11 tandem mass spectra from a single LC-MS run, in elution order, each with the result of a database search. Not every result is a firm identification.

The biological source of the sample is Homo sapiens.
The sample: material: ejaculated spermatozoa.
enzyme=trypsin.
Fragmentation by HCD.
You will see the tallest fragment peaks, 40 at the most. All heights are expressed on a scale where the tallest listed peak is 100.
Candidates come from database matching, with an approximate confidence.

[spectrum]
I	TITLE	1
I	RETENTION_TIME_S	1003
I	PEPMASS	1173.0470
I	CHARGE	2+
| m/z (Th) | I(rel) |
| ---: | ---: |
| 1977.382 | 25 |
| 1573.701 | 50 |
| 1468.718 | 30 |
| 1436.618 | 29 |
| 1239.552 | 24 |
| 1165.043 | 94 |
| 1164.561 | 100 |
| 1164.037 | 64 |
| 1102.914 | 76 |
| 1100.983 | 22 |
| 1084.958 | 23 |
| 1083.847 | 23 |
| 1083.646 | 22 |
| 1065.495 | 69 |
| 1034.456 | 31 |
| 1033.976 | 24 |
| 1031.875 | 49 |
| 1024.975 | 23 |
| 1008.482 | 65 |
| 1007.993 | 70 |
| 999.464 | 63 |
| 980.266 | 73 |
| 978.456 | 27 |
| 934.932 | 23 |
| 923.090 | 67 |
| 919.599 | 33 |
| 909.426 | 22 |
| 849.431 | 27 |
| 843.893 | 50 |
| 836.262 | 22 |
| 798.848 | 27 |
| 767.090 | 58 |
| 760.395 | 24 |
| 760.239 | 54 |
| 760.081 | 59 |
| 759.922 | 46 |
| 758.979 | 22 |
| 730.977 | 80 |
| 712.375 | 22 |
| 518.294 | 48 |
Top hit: SQN[+0.9840]QVTIHSQDQEHGHKENK
Certainty: 75%
Other contenders: SQNQ[+0.9840]VTIHSQDQEHGHKENK (25%)
The site of the modification is ambiguous.
Organism: Homo sapiens
Interpreted peaks (top candidate):
1007.993	y17++
1065.495	y18++
1164.037	precursor-H2O++
999.464	y17-NH3++
1573.701	y13+
843.893	y14++
518.294	y4+
1034.456	b18-NH3++
1436.618	y12+
978.456	y8+
849.431	y7+
1239.552	b11+
1033.976	b18-H2O++
934.932	y16-H2O++
909.426	b8+
712.375	y6+

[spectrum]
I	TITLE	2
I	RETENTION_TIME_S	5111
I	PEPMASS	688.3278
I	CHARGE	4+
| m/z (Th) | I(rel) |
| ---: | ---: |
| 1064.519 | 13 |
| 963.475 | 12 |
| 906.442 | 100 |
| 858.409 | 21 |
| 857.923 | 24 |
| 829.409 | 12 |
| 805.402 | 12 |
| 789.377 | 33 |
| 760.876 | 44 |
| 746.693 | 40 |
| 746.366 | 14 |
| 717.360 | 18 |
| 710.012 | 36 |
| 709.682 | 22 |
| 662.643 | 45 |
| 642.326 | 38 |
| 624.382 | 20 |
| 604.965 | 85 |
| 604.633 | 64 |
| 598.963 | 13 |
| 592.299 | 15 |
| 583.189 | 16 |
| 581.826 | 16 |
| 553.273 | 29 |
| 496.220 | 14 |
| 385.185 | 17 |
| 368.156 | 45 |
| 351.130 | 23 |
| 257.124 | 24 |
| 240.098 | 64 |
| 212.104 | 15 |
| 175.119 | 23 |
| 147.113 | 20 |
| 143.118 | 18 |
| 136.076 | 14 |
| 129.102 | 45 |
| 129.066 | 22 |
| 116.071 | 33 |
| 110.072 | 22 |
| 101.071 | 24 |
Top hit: [-17.0265]-QQQQQSDLPGHSSYLHERPTTSSR
Certainty: 90%
Monoisotopic mass: 2749.2804 Da
Matched intensity: 65%
Bond coverage: 11 of 23
Organism: Homo sapiens
Interpreted peaks:
906.442	y16++
604.965	y16+++ M+1
604.633	y16+++
240.098	b2+
368.156	b3+
760.876	y13++
642.326	y17+++
710.012	y19+++ M+1
553.273	y14+++
857.923	y15++
257.124	int(QQ)
101.071	Imm-Q
351.130	b3-NH3+
175.119	y1+
709.682	y19+++
110.072	Imm-H
717.360	y12++
385.185	int(QQQ)
212.104	a2+
136.076	Imm-Y
496.220	b4+
829.409	y14++

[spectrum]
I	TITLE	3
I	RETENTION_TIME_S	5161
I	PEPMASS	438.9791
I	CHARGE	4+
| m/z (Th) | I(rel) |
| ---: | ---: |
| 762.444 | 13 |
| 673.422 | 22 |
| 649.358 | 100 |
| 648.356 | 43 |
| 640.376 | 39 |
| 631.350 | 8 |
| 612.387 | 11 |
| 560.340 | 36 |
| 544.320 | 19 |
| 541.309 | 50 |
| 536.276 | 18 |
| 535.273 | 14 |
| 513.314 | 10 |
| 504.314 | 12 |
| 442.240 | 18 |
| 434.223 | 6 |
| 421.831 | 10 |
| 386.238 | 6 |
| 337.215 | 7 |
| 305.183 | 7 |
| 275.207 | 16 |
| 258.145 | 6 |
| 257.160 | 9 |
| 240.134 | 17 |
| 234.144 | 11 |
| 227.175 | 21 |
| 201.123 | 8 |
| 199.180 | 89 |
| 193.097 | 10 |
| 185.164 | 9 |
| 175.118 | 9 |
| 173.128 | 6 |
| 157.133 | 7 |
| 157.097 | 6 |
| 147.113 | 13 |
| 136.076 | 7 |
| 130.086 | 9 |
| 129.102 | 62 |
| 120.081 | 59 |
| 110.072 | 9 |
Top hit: FPSC[+57.0215]GKN[+0.9840]GVTSLTQKK
Certainty: 90%
Monoisotopic mass: 1751.8876 Da
Matched intensity: 22%
Bond coverage: 4 of 15
Organism: Homo sapiens
Interpreted peaks:
129.102	y1-H2O+
120.081	Imm-F
275.207	y2+
147.113	y1+
504.314	y4+
130.086	y1-NH3+
631.350	y12++
386.238	y3-NH3+

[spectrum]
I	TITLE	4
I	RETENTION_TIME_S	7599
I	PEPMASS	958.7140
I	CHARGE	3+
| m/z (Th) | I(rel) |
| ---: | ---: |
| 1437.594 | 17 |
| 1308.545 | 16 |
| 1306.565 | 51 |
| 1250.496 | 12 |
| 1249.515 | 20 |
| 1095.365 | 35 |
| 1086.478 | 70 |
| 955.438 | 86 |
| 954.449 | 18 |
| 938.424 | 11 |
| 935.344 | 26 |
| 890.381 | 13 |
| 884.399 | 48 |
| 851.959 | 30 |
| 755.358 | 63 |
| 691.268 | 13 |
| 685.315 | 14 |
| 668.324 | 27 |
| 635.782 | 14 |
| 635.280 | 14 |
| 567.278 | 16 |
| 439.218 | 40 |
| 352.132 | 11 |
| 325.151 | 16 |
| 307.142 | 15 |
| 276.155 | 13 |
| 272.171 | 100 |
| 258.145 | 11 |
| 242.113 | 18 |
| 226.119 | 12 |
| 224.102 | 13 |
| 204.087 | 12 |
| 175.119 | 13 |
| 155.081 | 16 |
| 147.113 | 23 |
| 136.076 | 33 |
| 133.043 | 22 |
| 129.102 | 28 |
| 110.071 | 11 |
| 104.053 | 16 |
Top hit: GKDTC[+57.0215]EEDC[+57.0215]PGSTMGYMAQ[+0.9840]STQYEK
Certainty: 99%
Monoisotopic mass: 2873.1136 Da
Matched intensity: 68%
Bond coverage: 14 of 24
Organism: Homo sapiens
Interpreted peaks:
955.438	y8+
1086.478	y9+
755.358	y6+
1306.565	y11+
884.399	y7+
439.218	y3+
1095.365	b9+
136.076	Imm-Y
129.102	y1-H2O+
668.324	y5+
935.344	b8+
147.113	y1+
133.043	Imm-C(cam)
242.113	int(PGS)
1437.594	y12+
155.081	int(PG)
567.278	y4+
104.053	Imm-M
691.268	b6+
890.381	y16++
224.102	int(PGS-H2O)
276.155	y2+
258.145	y2-H2O+
352.132	int(MGY)

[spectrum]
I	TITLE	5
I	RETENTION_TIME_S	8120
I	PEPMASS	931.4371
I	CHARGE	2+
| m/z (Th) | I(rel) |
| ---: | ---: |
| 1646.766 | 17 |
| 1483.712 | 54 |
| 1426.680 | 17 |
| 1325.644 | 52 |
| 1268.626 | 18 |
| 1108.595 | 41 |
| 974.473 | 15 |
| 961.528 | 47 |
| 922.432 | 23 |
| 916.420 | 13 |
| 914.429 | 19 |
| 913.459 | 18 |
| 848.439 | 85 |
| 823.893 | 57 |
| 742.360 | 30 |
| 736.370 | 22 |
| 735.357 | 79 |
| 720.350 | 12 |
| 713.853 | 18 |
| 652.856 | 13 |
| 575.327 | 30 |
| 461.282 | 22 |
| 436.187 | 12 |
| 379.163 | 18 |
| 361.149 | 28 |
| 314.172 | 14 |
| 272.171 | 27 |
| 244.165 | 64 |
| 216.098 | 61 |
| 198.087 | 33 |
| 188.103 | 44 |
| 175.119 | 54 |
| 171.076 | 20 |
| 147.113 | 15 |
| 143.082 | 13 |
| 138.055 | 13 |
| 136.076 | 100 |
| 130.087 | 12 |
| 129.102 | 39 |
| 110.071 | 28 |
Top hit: NTYGTGC[+57.0215]FLLC[+57.0215]NTGRK
Certainty: 99%
Monoisotopic mass: 1860.8611 Da
Matched intensity: 73%
Bond coverage: 12 of 15
Organism: Homo sapiens
Interpreted peaks:
136.076	Imm-Y
848.439	y7+
735.357	y6+
216.098	b2+
823.893	y14++
1483.712	y13+
1325.644	y11+
961.528	y8+
188.103	a2+
1108.595	y9+
129.102	y1-H2O+
198.087	b2-H2O+
575.327	y5+
742.360	y13++
361.149	b3-H2O+
922.432	precursor-H2O++
461.282	y4+
1268.626	y10+
713.853	y12++
379.163	b3+
1646.766	y14+
1426.680	y12+
147.113	y1+
436.187	b4+
130.087	y1-NH3+

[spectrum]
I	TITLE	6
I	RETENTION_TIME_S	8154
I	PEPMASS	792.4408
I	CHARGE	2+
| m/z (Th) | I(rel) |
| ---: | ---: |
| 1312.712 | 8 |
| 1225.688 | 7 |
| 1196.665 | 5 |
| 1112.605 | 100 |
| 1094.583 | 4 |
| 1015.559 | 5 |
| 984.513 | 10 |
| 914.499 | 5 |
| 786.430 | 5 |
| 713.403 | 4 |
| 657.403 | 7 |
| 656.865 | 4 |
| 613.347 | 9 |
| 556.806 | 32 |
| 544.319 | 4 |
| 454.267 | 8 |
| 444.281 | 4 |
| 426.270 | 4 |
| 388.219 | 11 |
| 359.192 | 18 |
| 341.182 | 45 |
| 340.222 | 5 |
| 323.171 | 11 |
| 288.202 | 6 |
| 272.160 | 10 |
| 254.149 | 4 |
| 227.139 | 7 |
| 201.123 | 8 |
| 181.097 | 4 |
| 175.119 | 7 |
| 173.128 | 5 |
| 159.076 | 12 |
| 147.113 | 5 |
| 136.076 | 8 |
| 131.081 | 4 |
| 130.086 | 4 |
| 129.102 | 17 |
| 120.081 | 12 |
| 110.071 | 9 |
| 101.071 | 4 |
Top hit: SALSLPTQELRPGSK
Certainty: 99%
Monoisotopic mass: 1582.8679 Da
Matched intensity: 78%
Bond coverage: 10 of 14
Organism: Homo sapiens
Interpreted peaks:
1112.605	y10+
341.182	b4-H2O+
556.806	y10++
359.192	b4+
129.102	y1-H2O+
159.076	b2+
388.219	y4+
272.160	b3+
613.347	y11++
201.123	int(LS)
1312.712	y12+
454.267	b5-H2O+
657.403	y6+
1225.688	y11+
1196.665	b11+
1015.559	y9+
147.113	y1+
173.128	int(LS-CO)
914.499	y8+
656.865	y12++
131.081	a2+
130.086	y1-NH3+
101.071	Imm-Q
544.319	y5+
254.149	b3-H2O+
713.403	y13++

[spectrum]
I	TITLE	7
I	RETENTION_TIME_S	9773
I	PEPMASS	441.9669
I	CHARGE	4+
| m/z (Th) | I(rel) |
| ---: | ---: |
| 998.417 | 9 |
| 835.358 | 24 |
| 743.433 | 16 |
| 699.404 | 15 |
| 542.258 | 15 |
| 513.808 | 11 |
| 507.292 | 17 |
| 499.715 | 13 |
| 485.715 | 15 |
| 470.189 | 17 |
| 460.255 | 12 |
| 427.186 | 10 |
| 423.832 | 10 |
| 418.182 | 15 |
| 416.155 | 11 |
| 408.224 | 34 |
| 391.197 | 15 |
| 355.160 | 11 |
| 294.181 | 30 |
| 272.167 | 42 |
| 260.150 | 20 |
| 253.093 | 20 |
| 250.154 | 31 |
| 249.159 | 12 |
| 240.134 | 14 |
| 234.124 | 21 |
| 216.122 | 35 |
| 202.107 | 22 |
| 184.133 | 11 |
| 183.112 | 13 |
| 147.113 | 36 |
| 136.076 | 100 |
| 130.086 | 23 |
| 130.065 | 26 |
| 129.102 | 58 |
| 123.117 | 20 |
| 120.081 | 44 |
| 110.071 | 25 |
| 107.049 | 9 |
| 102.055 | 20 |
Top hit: EKDDIDHYLEVNFK
Certainty: 90%
Monoisotopic mass: 1763.8366 Da
Matched intensity: 60%
Bond coverage: 5 of 13
Organism: Homo sapiens
Interpreted peaks:
136.076	Imm-Y
129.102	y1-H2O+
120.081	Imm-F
147.113	y1+
408.224	y3+
294.181	y2+
110.071	Imm-H
835.358	b7-H2O+
130.086	y1-NH3+
102.055	a1+
253.093	int(DH)
507.292	y4+
470.189	b4-H2O+
391.197	y3-NH3+
418.182	b7-H2O++
240.134	b2-H2O+
499.715	b8-H2O++
355.160	b3-H2O+
416.155	int(DHY)
427.186	b7++
998.417	b8-H2O+

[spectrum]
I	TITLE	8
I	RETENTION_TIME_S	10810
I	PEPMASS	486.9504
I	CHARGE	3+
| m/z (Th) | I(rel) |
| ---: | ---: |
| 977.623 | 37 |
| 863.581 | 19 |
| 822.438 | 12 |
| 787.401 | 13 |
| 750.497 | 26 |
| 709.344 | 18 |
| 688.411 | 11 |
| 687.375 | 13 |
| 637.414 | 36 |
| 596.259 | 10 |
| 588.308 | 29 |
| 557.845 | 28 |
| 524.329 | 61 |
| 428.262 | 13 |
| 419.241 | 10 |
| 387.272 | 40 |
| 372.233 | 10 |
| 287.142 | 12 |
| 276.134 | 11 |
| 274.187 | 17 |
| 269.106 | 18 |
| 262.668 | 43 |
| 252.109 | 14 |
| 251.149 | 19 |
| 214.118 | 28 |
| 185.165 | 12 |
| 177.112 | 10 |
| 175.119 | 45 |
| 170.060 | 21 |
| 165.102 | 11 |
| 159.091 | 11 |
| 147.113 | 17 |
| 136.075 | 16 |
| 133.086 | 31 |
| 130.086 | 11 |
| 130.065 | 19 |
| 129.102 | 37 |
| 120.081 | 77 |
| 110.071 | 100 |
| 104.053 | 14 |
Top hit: VNMHNLLIHLVR
Certainty: 99%
Monoisotopic mass: 1457.8289 Da
Matched intensity: 59%
Bond coverage: 10 of 11
Organism: Homo sapiens
Interpreted peaks:
110.071	Imm-H
524.329	y4+
175.119	y1+
262.668	y4++
387.272	y3+
977.623	y8+
637.414	y5+
214.118	b2+
557.845	y9++
750.497	y6+
251.149	int(IH)
863.581	y7+
709.344	b6+
269.106	int(MH)
274.187	y2+
104.053	Imm-M
252.109	int(HN)
372.233	y9+++
596.259	b5+

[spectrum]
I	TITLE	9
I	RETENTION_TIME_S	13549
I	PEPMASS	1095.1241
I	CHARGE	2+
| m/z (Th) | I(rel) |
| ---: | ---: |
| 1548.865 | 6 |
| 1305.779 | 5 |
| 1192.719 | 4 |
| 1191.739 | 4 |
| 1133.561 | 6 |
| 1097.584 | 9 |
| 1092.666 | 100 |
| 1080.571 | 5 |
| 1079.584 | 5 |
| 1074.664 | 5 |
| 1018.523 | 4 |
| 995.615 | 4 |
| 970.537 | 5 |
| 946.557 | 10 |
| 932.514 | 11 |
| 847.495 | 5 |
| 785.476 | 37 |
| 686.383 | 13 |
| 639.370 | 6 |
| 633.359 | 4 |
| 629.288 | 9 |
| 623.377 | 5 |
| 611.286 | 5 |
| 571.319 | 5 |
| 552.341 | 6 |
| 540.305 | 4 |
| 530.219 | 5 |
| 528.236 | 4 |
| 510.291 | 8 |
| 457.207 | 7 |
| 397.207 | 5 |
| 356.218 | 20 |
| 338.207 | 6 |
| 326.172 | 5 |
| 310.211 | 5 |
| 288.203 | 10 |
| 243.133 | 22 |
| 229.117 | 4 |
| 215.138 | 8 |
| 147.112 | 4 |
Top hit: EILITAGGENVPPIPVETLVK
Certainty: 90%
Monoisotopic mass: 2188.2355 Da
Matched intensity: 68%
Bond coverage: 9 of 20
Organism: Homo sapiens
Interpreted peaks:
1092.666	y10+
785.476	y7+
243.133	b2+
356.218	b3+
1097.584	b11+
215.138	a2+
1548.865	y15+
338.207	b3-H2O+
639.370	int(PVETLV)
552.341	b5-H2O+
310.211	int(IPV)
1305.779	y12+
326.172	int(PVE)
623.377	b6-H2O+
1074.664	y10-H2O+
633.359	int(PPIPVE)
1191.739	y11+
229.117	int(VE)
995.615	y9+
540.305	int(PVETL)
147.112	y1+

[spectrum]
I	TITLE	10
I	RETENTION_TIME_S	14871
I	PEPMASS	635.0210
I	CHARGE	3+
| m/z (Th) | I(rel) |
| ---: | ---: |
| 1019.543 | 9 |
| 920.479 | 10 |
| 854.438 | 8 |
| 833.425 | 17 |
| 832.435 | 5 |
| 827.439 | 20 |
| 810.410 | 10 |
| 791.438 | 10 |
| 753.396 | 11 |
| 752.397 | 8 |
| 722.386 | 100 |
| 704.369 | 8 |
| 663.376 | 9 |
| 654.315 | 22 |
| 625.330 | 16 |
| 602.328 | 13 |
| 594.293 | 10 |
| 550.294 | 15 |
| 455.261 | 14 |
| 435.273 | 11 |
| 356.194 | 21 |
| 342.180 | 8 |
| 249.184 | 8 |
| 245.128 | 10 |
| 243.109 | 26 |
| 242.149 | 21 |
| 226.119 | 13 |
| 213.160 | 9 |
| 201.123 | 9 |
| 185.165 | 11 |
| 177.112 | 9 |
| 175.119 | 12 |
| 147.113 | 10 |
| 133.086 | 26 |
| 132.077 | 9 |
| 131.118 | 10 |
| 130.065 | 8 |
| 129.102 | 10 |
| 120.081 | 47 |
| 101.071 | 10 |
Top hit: NQIVFPAGILQPPFFSK
Certainty: 99%
Monoisotopic mass: 1902.0404 Da
Matched intensity: 67%
Bond coverage: 8 of 16
Organism: Homo sapiens
Interpreted peaks:
722.386	y6+
120.081	Imm-F
243.109	b2+
356.194	b3+
242.149	int(QI)
827.439	b8+
833.425	y7-NH3+
625.330	y5+
455.261	b4+
602.328	b5+
226.119	int(QP)
185.165	int(IV-CO)
753.396	b7-NH3+
129.102	y1-H2O+
147.113	y1+
810.410	b8-NH3+
101.071	Imm-Q
245.128	int(FP)
213.160	int(IV)
704.369	y6-H2O+
342.180	int(PPF)
832.435	y7-H2O+

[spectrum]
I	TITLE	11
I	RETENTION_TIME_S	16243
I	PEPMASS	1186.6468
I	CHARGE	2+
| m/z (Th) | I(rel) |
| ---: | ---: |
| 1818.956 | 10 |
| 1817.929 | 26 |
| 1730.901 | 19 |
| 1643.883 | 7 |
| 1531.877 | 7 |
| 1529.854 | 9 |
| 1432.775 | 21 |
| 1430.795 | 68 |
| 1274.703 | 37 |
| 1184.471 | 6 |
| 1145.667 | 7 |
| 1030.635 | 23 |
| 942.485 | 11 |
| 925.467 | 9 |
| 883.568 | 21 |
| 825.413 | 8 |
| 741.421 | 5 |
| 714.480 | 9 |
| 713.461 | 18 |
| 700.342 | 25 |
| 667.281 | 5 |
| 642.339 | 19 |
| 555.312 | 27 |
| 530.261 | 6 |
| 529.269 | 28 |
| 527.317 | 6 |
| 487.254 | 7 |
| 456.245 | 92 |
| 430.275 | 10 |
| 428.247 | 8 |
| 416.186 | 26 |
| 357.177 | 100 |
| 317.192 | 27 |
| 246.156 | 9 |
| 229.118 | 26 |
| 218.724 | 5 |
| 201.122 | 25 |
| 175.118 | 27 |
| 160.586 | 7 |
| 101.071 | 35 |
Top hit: DLQVVSSNVGVEDFGLGLLLAAR
Certainty: 99%
Monoisotopic mass: 2371.2747 Da
Matched intensity: 75%
Bond coverage: 17 of 22
Organism: Homo sapiens
Interpreted peaks:
357.177	b3+
456.245	b4+
1430.795	y14+
1274.703	y12+
101.071	Imm-Q
555.312	b5+
175.118	y1+
317.192	y3+
229.118	b2+
201.122	a2+
1030.635	y10+
883.568	y9+
642.339	b6+
713.461	y7+
942.485	b9+
430.275	y4+
925.467	b9-NH3+
1529.854	y15+
246.156	y2+
825.413	b8-H2O+
428.247	a4+
1145.667	y11+
1643.883	y16+
527.317	a5+